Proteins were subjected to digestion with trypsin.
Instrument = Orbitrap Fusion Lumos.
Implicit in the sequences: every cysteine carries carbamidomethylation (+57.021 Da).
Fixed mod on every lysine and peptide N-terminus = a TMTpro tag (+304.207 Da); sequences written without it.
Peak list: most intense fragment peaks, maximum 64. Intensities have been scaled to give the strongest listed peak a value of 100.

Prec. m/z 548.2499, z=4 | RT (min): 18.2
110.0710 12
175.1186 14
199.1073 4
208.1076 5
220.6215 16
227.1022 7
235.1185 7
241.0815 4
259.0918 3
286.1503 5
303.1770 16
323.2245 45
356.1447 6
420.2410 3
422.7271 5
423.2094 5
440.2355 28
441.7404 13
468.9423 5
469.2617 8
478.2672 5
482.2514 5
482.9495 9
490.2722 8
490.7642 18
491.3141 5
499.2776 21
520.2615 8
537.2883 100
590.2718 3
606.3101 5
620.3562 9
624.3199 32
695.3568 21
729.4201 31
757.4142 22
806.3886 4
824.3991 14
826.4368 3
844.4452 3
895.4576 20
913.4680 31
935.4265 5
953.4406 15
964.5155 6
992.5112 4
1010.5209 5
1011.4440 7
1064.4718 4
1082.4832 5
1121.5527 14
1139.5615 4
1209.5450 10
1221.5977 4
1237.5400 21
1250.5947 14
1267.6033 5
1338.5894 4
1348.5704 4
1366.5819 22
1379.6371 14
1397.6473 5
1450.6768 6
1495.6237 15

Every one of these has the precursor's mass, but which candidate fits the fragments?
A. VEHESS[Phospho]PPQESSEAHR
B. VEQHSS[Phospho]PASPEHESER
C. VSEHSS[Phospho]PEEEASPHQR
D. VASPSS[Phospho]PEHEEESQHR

C. For the b and y ions, the match counts are 1 for A, 1 for B, 20 for C and 3 for D.

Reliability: near certain
Annotation:
175.1186 y1
303.1770 y2
440.2355 y3
220.6215 y3(2+)
537.2883 y4
624.3199 y5
695.3568 y6
824.3991 y7
953.4406 y8
1082.4832 y9
590.2718 y10(2+)
491.3141 b2
620.3562 b3
757.4142 b4
844.4452 b5
422.7271 b5(2+)
1011.4440 b6
1237.5400 b8
1366.5819 b9
1495.6237 b10
286.1503 y2-NH3
423.2094 y3-NH3
520.2615 y4-NH3
606.3101 y5-H2O
806.3886 y7-H2O
935.4265 y8-H2O
1064.4718 y9-H2O
826.4368 b5-H2O
913.4680 b6-H3PO4
1010.5209 b7-H3PO4
1139.5615 b8-H3PO4
1348.5704 b9-H2O
1397.6473 b10-H3PO4
729.4201 a4
1209.5450 a8
1338.5894 a9
199.1073 int. PE-CO
227.1022 int. PE
235.1185 int. PH
241.0815 int. EE-H2O
259.0918 int. EE
356.1447 int. PEE
110.0710 immonium H